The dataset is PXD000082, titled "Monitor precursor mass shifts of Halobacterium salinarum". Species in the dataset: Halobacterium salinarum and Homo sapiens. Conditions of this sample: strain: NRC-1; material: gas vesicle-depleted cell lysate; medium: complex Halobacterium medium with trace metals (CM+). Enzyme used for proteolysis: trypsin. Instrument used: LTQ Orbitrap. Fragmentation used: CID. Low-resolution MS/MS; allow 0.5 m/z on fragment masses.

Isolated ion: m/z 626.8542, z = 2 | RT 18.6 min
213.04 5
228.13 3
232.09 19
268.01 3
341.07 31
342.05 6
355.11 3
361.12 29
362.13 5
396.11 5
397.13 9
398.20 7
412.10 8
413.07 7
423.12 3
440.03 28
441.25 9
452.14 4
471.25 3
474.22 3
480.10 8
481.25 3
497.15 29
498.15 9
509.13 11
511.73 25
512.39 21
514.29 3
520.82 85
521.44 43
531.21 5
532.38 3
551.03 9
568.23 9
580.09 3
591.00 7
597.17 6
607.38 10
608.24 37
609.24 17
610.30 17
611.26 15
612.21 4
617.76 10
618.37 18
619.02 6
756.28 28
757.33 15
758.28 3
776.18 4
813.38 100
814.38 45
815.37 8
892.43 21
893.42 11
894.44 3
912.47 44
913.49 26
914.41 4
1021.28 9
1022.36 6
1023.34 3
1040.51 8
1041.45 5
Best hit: LVQVGQPGIEGR (prob. 0.99)
Modifications: none | Molecular formula: C54H93N17O17 | Error: +0.2 ppm | Bond coverage: 8 of 11 | Protein match: Protein CdcH (cdcH, Q9HPF0) | Protein's organism: Halobacterium salinarum | Precursor neutral mass: 1251.694 Da | Order taken from the database: L1-V2, Q6-P7, G11-R12
Explained peaks:
213.04: b2
232.09: y2
341.07: b3
361.12: y3
362.13: y3 13C
412.10: a4
423.12: b4-NH3
474.22: y4
480.10: b5-NH3
481.25: b5-NH3 13C
497.15: b5
498.15: b5 13C
511.73: y10-H2O++
520.82: y10++
531.21: y5
608.24: b6-NH3
609.24: b6-NH3 13C
610.30: y6-H2O
617.76: prec-H2O++
756.28: y7
757.33: y7 13C
813.38: y8
814.38: y8 13C
892.43: b9
893.42: b9 13C
912.47: y9
913.49: y9 13C
1040.51: y10
1041.45: y10 13C